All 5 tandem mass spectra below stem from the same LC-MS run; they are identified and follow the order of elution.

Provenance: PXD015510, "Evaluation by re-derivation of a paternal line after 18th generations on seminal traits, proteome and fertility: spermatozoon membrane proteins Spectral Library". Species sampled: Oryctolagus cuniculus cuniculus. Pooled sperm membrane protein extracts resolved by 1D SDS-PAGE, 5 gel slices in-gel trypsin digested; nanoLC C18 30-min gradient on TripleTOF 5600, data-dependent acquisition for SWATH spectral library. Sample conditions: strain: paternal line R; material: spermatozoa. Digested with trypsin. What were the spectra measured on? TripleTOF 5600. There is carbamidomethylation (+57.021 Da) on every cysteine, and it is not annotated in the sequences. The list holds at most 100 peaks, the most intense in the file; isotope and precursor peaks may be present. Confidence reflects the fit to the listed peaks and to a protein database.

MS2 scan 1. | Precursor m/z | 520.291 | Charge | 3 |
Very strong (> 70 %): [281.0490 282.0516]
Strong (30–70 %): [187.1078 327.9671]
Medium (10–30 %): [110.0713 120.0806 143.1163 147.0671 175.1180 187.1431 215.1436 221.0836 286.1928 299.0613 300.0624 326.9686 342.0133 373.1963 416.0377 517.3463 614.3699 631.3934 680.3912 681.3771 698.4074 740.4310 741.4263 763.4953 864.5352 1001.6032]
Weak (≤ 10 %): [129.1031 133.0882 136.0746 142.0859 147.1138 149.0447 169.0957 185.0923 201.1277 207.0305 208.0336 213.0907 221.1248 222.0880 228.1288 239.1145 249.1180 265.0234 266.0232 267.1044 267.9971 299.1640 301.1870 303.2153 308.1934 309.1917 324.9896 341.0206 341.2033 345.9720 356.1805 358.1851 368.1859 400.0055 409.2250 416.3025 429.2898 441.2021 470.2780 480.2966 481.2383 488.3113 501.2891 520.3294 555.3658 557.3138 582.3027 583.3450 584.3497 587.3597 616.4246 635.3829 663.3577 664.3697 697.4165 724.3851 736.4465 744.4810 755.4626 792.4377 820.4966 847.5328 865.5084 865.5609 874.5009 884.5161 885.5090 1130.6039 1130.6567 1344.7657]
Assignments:
147.11	y1 +K
303.22	y2 +R
416.30	y3 +L
517.35	y4 +T
616.42	y5 +V
763.50	y6 +F
864.54	y7 +T
1001.60	y8 +H
501.29	y8++
1130.66	y9 +E
1344.77	y11 +TL
129.10	y1-H2O
286.19	y2-NH3
557.31	y9-NH3++
664.37	y11-NH3++
187.11	a2
110.07	imm(H)
120.08	imm(F)
Putative IDs: {"DVTLEHTFVTLRK": "near certain"}
Calculated mass: 1557.8515 Da
Cleavages seen: 10 of 12
Order taken from the database: D1-V2, T3-L4

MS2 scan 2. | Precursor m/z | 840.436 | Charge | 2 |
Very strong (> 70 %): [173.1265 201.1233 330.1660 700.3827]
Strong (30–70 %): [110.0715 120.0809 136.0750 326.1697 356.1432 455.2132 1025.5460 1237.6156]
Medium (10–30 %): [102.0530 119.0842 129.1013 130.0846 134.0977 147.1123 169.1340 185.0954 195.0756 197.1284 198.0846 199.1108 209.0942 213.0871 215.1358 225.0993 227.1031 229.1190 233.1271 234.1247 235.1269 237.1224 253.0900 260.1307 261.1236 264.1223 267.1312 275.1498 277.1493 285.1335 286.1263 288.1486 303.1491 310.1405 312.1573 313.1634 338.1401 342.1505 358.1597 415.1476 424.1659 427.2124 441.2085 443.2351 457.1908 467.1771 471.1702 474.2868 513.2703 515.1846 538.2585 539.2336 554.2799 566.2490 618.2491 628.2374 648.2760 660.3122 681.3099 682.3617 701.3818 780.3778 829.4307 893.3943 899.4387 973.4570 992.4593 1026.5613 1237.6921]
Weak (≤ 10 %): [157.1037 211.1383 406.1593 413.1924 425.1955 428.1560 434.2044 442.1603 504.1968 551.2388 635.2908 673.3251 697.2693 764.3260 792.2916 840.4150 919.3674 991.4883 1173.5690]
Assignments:
147.11	y1 +K
474.29	y4 +EVV
700.38	y6 +PE
829.43	y7 +E
1025.55	y9 +PV
513.27	y9++
1237.62	y11 +PD
201.12	b2 +TV
330.17	b3 +E
129.10	y1-H2O
130.08	y1-NH3
682.36	y6-H2O
312.16	b3-H2O
173.13	a2
310.14	int(PDP)
326.17	int(IPD)
356.14	int(EPE)
358.16	int(EEV)
455.21	int(EIPD)
554.28	int(PEEVV)
681.31	int(PVEPEE)
102.05	imm(E)
701.38	y6 isotope
Putative IDs: {"TVEIPDPVEPEEVVK": "near certain"}
Calculated mass: 1678.8665 Da
Cleavages seen: 8 of 14
Order taken from the database: T1-V2, P5-D6, P7-V8, P10-E11, E12-V14

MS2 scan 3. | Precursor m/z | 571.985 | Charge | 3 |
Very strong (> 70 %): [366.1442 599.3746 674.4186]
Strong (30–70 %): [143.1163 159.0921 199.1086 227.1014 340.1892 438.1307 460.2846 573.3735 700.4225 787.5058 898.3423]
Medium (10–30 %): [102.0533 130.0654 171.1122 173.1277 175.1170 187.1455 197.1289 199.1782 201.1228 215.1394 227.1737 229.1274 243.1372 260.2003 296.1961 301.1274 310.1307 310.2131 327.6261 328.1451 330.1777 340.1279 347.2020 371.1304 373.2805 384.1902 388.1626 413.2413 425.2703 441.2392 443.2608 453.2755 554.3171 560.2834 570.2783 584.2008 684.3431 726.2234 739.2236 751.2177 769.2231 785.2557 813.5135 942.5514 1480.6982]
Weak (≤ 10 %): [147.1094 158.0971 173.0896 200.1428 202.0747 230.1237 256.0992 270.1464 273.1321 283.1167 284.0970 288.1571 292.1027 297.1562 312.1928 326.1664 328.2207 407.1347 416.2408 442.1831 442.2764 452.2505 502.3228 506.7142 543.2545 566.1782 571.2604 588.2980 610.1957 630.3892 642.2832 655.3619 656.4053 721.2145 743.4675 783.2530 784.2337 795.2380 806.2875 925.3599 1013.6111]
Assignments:
260.20	y2 +LK
373.28	y3 +L
187.15	y3++
502.32	y4 +E
599.37	y5 +P
700.42	y6 +T
813.51	y7 +L
942.55	y8 +E
201.12	b2 +IS
296.20	b3-H2O
173.13	a2
102.05	imm(E)
159.09	imm(W)
Putative IDs: {"ISLSNWAELTPELLK": "near certain"}
Calculated mass: 1712.9349 Da
Cleavages seen: 8 of 14
Order taken from the database: I1-S2, L3-A7, L14-K15

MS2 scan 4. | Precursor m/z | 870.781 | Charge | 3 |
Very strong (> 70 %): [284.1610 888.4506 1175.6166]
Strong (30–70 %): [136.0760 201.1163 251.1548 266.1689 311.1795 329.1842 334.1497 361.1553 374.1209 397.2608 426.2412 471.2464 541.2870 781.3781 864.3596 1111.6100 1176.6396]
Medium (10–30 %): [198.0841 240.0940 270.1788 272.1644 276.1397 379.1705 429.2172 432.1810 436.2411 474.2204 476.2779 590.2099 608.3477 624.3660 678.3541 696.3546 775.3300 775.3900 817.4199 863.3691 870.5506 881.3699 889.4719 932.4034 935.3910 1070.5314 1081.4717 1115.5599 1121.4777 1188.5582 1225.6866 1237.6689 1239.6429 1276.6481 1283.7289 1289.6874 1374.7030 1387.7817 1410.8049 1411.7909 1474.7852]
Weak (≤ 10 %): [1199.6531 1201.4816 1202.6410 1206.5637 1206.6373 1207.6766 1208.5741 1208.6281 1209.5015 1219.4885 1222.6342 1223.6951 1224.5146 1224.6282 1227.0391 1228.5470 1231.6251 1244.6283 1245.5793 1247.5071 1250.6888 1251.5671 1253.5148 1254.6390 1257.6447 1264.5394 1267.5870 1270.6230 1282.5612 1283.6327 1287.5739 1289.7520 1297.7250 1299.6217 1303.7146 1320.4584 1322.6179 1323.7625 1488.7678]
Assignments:
397.26	y3 +LHK
817.42	y7
888.45	y8 +A
1175.62	y11 +TSV
1387.78	y13 +VL
1474.79	y14 +S
1070.53	y20++
471.25	b5
881.37	b8 +YCS
1322.62	b13
1111.61	y11-CH4SO
1323.76	y13-CH4SO
863.37	b8-H2O
864.36	b8-NH3
1206.56	b12-NH3
136.08	imm(Y)
Putative IDs: {"AAINTYCSLAASVLTSVAM(+15.99)SSVLHK": "very likely"}
Calculated mass: 2609.3193 Da
Cleavages seen: 9 of 24
Order taken from the database: A1-T5, Y6-S8, L9-A11, T15-V17, M19-V22, L23-K25

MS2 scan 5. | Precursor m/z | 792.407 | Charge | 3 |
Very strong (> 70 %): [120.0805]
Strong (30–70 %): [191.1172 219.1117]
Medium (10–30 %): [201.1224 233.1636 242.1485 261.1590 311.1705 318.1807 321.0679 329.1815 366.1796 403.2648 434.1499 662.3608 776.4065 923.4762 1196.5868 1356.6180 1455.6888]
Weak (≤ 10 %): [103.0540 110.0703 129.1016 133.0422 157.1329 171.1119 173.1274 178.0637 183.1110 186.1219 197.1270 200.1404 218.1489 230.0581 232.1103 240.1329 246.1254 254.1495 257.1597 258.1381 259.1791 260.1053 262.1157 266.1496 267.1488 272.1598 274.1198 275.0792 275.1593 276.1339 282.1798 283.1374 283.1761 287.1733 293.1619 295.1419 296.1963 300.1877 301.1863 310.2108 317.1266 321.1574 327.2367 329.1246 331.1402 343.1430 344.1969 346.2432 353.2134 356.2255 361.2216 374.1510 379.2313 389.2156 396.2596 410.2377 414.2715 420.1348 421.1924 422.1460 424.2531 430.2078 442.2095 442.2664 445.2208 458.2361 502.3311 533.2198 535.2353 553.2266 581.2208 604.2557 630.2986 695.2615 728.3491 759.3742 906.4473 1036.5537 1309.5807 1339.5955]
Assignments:
218.15	y2 +AK
346.24	y3 +K
403.26	y4 +G
502.33	y5 +V
662.36	y6 +C
776.41	y7 +N
923.48	y8 +F
1036.55	y9 +L
1196.59	y10 +C
1356.62	y11 +C
1455.69	y12 +V
728.35	y12++
219.11	b2 +AF
366.18	b3 +F
129.10	y1-H2O
200.14	y2-H2O
201.12	y2-NH3
759.37	y7-NH3
906.45	y8-NH3
1339.60	y11-NH3
191.12	a2
171.11	int(LG)
186.12	int(GK)
232.11	int(VC-CO)
233.16	int(FL-CO)
242.15	int(LGA)
246.13	int(CL-CO)
254.15	int(AIS-H2O)
257.16	int(GKA)
260.11	int(VC)
261.16	int(FL)
262.12	int(FN)
267.15	int(FF-CO)
272.16	int(AIS)
274.12	int(CL)
275.08	int(NC)
295.14	int(FF)
317.13	int(CVG)
318.18	int(FLG)
321.07	int(CC)
329.18	int(GAIS)
356.23	int(VGKA)
389.22	int(FLGA)
420.13	int(VCC)
422.15	int(FNC)
434.15	int(CCL)
445.22	int(CVGK)
533.22	int(IVCC)
535.24	int(CLFN)
581.22	int(CCLF)
120.08	imm(F)
133.04	imm(C(cam))
Putative IDs: {"AFFLGAISIVCCLFNCVGKAK": "near certain"}
Calculated mass: 2374.2000 Da
Cleavages seen: 13 of 20
Order taken from the database: A1-F2, L4-I9, A20-K21